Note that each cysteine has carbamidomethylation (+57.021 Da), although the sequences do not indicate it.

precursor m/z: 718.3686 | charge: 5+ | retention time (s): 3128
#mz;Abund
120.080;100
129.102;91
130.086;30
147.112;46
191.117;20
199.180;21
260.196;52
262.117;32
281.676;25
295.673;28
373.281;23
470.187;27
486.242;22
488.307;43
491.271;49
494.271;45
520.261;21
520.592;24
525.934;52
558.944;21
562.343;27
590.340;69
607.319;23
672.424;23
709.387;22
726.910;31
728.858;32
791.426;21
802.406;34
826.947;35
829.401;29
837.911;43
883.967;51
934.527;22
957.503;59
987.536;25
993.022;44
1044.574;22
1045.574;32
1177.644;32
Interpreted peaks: y1 (147.112), y2 (260.196), y3 (373.281), y4 (488.307), y6 (672.424), y8 (934.527), y10 (1177.644), y12^2 (726.910), y13^2 (791.426), y14^2 (826.947), y15^2 (883.967), y16^2 (957.503), y17^2 (993.022), b3 (491.271), b4 (590.340), b4^2 (295.673), b8 (987.536), b8^2 (494.271), b10^2 (607.319), b12^2 (728.858), b12^3 (486.242), b14^2 (837.911), b14^3 (558.944), y1-18 (129.102), y1-17 (130.086), b14-17^2 (829.401), a4 (562.343), int FN (262.117), int PENE (470.187), imm F (120.080)
Match: (+43.01)-RYKVPDGKPENEFAFNAEFKDKDFAIDIIK
Probability correct: 99%
Alternatives: nothing close
Calculated mass: 3586.8096 Da; Cleavages seen: 18 of 29; Protein: Inorganic pyrophosphatase (PPA1, Q15181); Protein positions: 192-221; Taxon: Homo sapiens; Order not shown by the fragments: R1-K3, P5-K8, P9-E10, N11-E12, F19-K20, D21-K22, D23-F24, A25-I26

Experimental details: Organism: Homo sapiens. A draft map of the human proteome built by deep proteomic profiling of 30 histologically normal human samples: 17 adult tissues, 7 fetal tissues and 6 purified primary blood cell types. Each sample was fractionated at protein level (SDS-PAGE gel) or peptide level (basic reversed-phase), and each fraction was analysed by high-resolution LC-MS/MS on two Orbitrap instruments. Experimental condition: clinical group: histologically normal; time: fetal; material: testis; extract: basic reversed-phase peptide fractionation; method: basic reversed-phase fractionation, LTQ Orbitrap Elite; fraction: 11. The protease used was trypsin. Fragmentation was carried out by HCD.